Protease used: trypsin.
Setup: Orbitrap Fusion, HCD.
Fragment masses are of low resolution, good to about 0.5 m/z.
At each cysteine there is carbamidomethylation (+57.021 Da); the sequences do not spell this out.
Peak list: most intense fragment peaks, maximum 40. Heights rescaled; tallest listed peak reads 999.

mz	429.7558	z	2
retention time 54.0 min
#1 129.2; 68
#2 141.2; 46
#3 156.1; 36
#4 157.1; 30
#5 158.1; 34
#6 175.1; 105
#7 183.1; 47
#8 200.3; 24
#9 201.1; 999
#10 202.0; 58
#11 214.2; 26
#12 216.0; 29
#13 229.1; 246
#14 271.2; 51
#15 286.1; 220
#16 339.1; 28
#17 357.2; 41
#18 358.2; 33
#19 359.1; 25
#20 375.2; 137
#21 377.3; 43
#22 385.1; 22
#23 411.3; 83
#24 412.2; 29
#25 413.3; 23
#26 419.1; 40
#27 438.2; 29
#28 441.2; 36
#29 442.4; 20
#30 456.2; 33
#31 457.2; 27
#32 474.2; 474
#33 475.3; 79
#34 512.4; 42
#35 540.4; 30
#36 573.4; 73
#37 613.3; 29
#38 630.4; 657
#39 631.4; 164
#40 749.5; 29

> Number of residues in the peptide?
Peptide length = 8 residues.

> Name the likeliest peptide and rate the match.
{"DLGVVSIR": "99%"}

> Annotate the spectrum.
{"y1 +R": 175.1, "y3 +SI": 375.2, "y4 +V": 474.2, "y5 +V": 573.4, "y6 +G": 630.4, "b2 +DL": 229.1, "b3 +G": 286.1, "b4 +V": 385.1, "y1-NH3": 158.1, "y2-NH3": 271.2, "y6-NH3": 613.3, "a2": 201.1, "y4 isotope": 475.3, "y6 isotope": 631.4}

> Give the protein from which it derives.
3,4-dihydroxy-2-butanone 4-phosphate synthase (ribAB, A0A2N9APT2), residues 346 to 353; the same sequence is also encoded elsewhere (other genes: 1).

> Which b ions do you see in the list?
b2, b3 and b4.